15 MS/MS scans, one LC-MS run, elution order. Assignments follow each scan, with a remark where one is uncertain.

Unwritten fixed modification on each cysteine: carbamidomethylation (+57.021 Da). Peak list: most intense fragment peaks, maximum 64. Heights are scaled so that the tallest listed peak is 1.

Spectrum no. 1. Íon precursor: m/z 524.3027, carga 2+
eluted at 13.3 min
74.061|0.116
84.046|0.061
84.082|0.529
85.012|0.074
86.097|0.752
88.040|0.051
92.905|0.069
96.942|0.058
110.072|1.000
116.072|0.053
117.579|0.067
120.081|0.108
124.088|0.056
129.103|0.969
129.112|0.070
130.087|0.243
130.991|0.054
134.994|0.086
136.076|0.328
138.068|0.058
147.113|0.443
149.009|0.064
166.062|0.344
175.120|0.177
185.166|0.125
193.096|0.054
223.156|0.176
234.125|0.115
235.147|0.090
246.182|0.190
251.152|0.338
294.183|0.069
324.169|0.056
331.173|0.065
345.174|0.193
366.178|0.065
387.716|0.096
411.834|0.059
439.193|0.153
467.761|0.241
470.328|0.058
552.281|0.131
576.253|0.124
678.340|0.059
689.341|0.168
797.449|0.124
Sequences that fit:
- IHDVSHIVK: 95%
Mods: none
Formula: C47H78N14O13
Calculated mass: 1046.5873 Da
Error: +3.4 ppm
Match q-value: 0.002
Neutral mass: 1046.591 Da
Assigned peaks: 84.082: K-NH3 immonium, 86.097: L/I immonium, 88.040: D immonium, 110.072: H immonium, 129.103: y1-H2O, 130.087: y1-NH3, 147.113: y1, 223.156: a2, 246.182: y2, 251.152: b2, 324.169: internal VSH, 345.174: b6++, 366.178: b3, 439.193: internal HDVS, 467.761: y8++, 552.281: b5, 689.341: b6, 797.449: y7

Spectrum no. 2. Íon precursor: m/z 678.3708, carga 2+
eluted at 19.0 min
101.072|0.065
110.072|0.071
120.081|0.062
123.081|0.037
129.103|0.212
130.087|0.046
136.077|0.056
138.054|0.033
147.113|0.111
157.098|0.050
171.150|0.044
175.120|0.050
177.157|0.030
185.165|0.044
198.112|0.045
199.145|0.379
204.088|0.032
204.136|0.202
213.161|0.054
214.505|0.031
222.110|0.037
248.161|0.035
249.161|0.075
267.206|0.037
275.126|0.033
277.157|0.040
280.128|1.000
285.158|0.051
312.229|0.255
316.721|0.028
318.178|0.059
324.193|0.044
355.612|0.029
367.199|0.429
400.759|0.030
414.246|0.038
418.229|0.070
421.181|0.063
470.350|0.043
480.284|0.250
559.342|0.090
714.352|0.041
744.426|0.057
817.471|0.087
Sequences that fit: no confident match
Neutral mass: 1354.727 Da

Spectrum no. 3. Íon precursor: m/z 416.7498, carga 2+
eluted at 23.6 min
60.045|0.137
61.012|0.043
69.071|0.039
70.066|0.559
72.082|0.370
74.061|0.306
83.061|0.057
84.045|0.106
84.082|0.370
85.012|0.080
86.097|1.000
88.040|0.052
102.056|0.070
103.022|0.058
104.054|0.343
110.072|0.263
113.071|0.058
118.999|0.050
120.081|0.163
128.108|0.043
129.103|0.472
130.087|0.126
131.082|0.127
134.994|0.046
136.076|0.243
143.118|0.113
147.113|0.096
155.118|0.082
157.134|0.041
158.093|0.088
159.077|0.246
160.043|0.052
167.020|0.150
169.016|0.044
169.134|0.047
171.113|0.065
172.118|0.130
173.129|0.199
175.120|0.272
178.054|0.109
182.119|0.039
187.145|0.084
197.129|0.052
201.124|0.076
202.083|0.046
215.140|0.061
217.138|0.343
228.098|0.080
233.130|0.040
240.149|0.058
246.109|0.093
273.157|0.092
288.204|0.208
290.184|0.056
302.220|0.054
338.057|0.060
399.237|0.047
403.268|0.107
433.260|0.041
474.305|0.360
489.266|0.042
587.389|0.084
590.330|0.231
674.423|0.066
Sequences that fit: no peptide assigned
Neutral mass: 831.485 Da

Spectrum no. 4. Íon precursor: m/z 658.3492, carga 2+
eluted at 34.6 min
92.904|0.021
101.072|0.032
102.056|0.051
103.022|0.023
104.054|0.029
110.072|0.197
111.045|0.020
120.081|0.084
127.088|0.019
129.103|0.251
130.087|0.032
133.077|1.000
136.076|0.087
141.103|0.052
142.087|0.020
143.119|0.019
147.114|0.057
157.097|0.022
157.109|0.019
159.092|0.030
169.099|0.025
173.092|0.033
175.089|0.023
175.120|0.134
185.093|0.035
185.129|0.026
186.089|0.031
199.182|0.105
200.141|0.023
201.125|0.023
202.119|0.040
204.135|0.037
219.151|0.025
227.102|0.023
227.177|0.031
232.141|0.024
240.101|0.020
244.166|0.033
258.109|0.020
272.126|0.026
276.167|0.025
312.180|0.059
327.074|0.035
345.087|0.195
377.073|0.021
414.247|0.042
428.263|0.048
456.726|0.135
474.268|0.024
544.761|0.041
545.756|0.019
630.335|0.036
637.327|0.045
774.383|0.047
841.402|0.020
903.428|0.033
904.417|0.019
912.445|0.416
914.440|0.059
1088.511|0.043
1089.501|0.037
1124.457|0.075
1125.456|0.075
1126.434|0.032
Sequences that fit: no confident match
Neutral mass: 1314.684 Da

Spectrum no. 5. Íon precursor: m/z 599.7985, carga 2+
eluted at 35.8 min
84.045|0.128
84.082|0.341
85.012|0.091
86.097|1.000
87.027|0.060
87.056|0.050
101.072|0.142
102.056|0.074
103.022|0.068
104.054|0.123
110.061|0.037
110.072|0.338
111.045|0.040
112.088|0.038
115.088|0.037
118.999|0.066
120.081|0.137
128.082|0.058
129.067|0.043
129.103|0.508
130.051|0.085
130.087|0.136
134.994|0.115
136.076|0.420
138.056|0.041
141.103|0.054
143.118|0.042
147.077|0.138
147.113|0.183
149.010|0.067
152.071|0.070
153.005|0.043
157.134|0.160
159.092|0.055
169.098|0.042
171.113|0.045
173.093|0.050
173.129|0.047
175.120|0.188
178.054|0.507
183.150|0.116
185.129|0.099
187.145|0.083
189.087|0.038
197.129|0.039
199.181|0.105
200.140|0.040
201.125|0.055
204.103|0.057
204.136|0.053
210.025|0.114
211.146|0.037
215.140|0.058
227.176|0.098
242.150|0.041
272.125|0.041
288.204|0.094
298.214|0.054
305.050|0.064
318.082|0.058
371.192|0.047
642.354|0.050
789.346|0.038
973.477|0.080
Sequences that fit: unassigned
Neutral mass: 1197.582 Da

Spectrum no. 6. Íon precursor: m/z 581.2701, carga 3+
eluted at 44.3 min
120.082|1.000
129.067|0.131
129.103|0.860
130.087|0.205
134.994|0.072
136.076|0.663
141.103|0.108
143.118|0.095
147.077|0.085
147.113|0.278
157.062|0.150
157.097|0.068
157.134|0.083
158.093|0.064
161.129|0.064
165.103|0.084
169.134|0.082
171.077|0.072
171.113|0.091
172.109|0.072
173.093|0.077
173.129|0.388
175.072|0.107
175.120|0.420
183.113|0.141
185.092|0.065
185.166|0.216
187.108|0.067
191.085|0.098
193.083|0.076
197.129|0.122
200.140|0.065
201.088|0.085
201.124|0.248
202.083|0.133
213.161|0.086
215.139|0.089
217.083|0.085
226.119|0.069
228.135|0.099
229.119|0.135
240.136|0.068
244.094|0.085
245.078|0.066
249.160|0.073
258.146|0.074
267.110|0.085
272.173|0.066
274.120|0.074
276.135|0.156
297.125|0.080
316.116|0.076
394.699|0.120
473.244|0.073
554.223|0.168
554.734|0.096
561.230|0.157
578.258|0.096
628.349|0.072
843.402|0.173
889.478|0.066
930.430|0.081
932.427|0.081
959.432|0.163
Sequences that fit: none found
Neutral mass: 1740.788 Da

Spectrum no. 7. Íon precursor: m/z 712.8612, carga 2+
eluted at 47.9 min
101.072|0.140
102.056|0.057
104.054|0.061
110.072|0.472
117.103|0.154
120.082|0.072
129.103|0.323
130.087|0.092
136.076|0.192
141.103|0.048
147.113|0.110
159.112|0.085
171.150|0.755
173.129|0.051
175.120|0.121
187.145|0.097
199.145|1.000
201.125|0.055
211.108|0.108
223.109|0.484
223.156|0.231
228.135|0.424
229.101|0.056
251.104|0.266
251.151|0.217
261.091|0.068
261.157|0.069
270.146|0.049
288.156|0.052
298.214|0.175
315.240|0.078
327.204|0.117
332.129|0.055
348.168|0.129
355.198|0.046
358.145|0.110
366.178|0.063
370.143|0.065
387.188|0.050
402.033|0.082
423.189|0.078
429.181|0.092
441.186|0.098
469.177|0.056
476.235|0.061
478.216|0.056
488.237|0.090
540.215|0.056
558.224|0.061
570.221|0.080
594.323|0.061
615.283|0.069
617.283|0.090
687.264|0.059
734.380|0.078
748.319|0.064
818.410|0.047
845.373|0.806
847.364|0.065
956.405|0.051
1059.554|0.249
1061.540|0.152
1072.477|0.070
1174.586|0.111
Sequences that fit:
- SYISGVSHFSVNK: 65%
Neutral mass: 1423.708 Da
Assigned peaks: 110.072: H immonium, 120.082: F immonium, 129.103: y1-H2O, 130.087: y1-NH3, 136.076: Y immonium, 147.113: y1, 223.109: a2, 251.104: b2, 261.157: y2, 594.323: y5, 818.410: y7, 1061.540: y10

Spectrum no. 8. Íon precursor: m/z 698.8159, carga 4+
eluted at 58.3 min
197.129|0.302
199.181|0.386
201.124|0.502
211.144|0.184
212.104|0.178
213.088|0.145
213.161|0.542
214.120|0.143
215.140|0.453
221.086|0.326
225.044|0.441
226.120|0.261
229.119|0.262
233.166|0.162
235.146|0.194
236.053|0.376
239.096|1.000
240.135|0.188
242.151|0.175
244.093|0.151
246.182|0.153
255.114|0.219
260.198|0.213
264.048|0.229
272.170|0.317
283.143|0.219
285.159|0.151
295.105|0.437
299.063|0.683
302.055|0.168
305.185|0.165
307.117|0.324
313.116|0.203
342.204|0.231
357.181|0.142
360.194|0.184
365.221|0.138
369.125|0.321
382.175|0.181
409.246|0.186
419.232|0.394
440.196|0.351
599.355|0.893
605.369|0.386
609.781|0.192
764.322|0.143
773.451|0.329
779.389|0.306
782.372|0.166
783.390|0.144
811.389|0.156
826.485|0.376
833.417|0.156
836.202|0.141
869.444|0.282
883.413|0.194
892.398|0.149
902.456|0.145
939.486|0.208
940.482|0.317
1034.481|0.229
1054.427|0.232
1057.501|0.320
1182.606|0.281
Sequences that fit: unidentified
Neutral mass: 2791.234 Da

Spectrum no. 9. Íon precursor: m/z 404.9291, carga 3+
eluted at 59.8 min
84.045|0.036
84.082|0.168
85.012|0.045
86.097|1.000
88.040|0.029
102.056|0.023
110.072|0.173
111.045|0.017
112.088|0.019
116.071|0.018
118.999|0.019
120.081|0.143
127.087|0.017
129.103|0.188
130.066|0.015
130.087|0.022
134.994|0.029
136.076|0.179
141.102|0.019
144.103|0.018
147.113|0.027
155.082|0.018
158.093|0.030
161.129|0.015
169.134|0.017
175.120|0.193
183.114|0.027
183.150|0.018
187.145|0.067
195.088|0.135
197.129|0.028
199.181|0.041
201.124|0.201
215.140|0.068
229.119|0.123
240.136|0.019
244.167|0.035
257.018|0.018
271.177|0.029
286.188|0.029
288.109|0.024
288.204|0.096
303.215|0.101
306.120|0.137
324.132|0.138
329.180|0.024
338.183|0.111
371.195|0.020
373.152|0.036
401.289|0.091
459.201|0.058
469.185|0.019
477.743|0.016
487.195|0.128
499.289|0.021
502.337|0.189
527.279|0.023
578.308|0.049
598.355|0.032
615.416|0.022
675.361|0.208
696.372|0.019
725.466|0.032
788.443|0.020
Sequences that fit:
- VKELGALTLLR: 85%
Mods: none
Formula: C55H101N15O15
Calculated mass: 1211.7602 Da
Error: +4.4 ppm
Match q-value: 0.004
Neutral mass: 1211.765 Da
Assigned peaks: 84.045: E-H2O immonium, 84.082: K-NH3 immonium, 86.097: L/I immonium, 102.056: E immonium, 112.088: R-NH3 immonium, 158.093: y1-NH3, 175.120: y1, 271.177: y2-NH3, 288.204: y2, 371.195: internal ELGA, 401.289: y3, 502.337: y4, 598.355: b6, 615.416: y5, 725.466: y7-H2O

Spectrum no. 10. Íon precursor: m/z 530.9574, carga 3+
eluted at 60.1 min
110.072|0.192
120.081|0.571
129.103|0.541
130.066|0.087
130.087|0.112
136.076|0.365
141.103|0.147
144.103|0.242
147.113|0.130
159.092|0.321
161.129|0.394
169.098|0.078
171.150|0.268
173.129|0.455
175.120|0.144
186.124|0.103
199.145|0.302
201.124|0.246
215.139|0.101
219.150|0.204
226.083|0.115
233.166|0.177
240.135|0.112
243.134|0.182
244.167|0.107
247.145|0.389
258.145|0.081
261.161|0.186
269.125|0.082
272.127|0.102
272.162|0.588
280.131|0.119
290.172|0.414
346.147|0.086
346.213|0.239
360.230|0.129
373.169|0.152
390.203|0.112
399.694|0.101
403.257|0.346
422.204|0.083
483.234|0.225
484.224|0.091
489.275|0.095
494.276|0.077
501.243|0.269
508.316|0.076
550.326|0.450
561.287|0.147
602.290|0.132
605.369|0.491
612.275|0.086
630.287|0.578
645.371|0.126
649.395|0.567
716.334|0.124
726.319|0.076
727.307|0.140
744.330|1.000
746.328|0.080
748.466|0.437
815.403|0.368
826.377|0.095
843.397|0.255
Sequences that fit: unidentified
Neutral mass: 1589.850 Da

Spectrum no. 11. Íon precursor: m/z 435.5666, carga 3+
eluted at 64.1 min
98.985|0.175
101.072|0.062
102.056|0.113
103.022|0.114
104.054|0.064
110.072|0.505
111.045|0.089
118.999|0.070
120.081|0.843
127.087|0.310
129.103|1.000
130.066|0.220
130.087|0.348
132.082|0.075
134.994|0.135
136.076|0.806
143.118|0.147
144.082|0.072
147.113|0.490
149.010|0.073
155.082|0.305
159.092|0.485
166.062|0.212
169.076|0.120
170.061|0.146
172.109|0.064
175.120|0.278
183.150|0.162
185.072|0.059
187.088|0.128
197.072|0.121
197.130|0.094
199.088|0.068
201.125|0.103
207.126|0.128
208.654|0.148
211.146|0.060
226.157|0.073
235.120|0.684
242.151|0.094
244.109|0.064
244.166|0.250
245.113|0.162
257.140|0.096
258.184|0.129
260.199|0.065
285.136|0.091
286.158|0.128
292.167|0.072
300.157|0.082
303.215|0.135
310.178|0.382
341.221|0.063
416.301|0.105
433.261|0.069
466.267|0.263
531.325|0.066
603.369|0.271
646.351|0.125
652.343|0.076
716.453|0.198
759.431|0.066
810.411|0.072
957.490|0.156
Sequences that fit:
- IPHFGTWGVYK: 98%
Mods: none
Formula: C65H89N15O14
Calculated mass: 1303.6713 Da
Error: +5.1 ppm
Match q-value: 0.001
Neutral mass: 1303.678 Da
Assigned peaks: 110.072: H immonium, 120.081: F immonium, 129.103: y1-H2O, 130.087: y1-NH3, 136.076: Y immonium, 147.113: y1, 159.092: W immonium, 183.150: a2, 211.146: b2, 292.167: y2-H2O, 310.178: y2, 466.267: y4, 652.343: y5, 810.411: y7, 957.490: y8

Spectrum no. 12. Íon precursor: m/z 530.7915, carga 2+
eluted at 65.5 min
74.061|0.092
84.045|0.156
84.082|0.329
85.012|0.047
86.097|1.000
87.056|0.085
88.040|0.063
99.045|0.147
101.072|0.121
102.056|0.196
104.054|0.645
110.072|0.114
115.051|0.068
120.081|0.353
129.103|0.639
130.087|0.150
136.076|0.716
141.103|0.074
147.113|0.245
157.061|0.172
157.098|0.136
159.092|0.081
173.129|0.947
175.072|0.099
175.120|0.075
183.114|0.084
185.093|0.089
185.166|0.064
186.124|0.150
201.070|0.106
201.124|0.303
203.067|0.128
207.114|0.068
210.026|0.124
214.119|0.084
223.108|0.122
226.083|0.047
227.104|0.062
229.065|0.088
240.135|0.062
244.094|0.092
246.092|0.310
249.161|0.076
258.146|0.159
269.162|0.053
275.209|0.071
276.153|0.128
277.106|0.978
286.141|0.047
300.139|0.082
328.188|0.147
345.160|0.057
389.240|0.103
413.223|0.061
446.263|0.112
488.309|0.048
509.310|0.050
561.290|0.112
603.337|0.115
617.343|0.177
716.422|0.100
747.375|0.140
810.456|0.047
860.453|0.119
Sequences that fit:
- MNVIDVIEK: 98%
Mods: none
Formula: C46H81N11O15S
Calculated mass: 1059.5634 Da
Error: +4.7 ppm
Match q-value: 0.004
Neutral mass: 1059.568 Da
Assigned peaks: 84.045: E-H2O immonium, 84.082: K-NH3 immonium, 86.097: L/I immonium, 87.056: N immonium, 88.040: D immonium, 102.056: E immonium, 104.054: M immonium, 129.103: y1-H2O, 130.087: y1-NH3, 147.113: y1, 229.065: b2-NH3, 246.092: b2, 258.146: y2-H2O, 276.153: y2, 328.188: internal VID, 345.160: b3, 389.240: y3, 488.309: y4, 603.337: y5, 716.422: y6
Further peaks fit a co-eluting peptide: TVLWDGLEK, charge 2, m/z 530.79; its peaks: 201.124: b2, 446.263: y4, 561.290: y5, 747.375: y6, 860.453: y7

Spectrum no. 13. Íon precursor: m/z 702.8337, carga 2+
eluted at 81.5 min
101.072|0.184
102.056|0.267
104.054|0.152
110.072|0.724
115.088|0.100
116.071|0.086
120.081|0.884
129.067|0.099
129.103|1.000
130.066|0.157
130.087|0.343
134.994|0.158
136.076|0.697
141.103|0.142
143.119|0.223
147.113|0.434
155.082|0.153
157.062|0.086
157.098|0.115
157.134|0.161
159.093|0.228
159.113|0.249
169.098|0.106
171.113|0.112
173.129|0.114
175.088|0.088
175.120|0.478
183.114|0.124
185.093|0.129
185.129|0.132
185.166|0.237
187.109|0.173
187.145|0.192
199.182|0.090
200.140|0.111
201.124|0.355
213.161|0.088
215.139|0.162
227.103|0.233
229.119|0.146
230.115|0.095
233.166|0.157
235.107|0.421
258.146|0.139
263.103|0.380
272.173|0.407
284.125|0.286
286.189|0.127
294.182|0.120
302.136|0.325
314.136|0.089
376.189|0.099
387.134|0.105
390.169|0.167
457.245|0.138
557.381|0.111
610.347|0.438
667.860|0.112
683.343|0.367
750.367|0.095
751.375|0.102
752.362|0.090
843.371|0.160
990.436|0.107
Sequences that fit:
- VSDLFCPEYFK: 99%
Mods: only the fixed ones
Formula: C66H93N13O19S
Calculated mass: 1403.6431 Da
Error: +6.9 ppm
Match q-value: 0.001
Neutral mass: 1403.653 Da
Assigned peaks: 102.056: E immonium, 120.081: F immonium, 129.103: y1-H2O, 130.087: y1-NH3, 136.076: Y immonium, 147.113: y1, 159.113: a2, 169.098: b2-H2O, 187.109: b2, 284.125: b3-H2O, 294.182: y2, 302.136: b3, 376.189: internal DLF, 387.134: internal CPE, 390.169: internal PEY, 457.245: y3, 683.343: y5, 843.371: y6, 990.436: y7

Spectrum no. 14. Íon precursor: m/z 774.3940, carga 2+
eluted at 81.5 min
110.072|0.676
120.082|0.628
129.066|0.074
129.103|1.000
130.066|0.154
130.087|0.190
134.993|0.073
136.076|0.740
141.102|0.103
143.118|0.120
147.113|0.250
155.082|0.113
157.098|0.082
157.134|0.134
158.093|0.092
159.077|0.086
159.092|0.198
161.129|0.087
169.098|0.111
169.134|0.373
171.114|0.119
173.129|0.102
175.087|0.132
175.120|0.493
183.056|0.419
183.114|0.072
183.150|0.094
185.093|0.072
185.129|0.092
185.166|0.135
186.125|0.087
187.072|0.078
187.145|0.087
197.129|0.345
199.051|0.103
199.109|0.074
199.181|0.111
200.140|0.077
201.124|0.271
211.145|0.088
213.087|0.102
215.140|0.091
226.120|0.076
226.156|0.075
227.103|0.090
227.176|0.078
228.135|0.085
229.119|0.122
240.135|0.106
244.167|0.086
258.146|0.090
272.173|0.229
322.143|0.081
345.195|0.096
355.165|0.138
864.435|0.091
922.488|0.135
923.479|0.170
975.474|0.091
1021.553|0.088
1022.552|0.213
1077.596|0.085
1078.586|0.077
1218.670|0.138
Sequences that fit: no confident match
Neutral mass: 1546.773 Da

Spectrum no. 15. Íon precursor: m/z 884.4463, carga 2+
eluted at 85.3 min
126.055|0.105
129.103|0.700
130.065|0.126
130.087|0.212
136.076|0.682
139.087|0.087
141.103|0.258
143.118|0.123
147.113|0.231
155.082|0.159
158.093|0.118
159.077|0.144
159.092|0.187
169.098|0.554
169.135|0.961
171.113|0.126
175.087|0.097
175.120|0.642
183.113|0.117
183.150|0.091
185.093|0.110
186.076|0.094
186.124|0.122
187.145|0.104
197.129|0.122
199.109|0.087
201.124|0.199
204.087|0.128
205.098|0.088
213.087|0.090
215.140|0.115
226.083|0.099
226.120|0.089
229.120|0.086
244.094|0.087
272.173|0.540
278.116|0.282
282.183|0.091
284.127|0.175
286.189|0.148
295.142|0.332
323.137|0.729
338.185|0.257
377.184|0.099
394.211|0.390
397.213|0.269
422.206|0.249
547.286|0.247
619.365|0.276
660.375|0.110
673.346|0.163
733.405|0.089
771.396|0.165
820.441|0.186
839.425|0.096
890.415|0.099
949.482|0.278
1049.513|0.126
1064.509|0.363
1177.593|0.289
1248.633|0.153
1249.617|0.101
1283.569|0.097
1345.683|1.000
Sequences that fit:
- QNPVPAPDESNPAIYR: 90%
Mods: none
Formula: C77H118N22O26
Calculated mass: 1766.8588 Da
Error: +10.9 ppm
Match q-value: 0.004
Neutral mass: 1766.878 Da
Assigned peaks: 136.076: Y immonium, 158.093: y1-NH3, 175.120: y1, 226.083: b2-NH3, 282.183: internal PAI, 284.127: internal APD, 323.137: b3-NH3, 338.185: y2, 422.206: b4-NH3, 619.365: y5, 733.405: y6, 820.441: y7, 949.482: y8, 1064.509: y9

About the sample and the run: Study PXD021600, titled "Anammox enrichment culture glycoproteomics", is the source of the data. The study's record names Candidatus Kuenenia stuttgartensis and Candidatus Brocadia sapporoensis. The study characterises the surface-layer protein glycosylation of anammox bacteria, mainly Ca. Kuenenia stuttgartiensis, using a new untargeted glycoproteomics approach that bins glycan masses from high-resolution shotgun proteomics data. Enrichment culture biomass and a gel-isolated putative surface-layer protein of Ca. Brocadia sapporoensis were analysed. Bead-beating lysis, TCA precipitation, reduction/alkylation, trypsin digestion, HLB desalting, optional ZIC glycopeptide enrichment or in-gel digestion; nanoLC C18 on Q Exactive Plus, DDA top10 (MS2 17K or 140K resolution). Experimental condition: material: enrichment culture biomass. Protein digestion was performed with trypsin. Method used for fragmentation: HCD.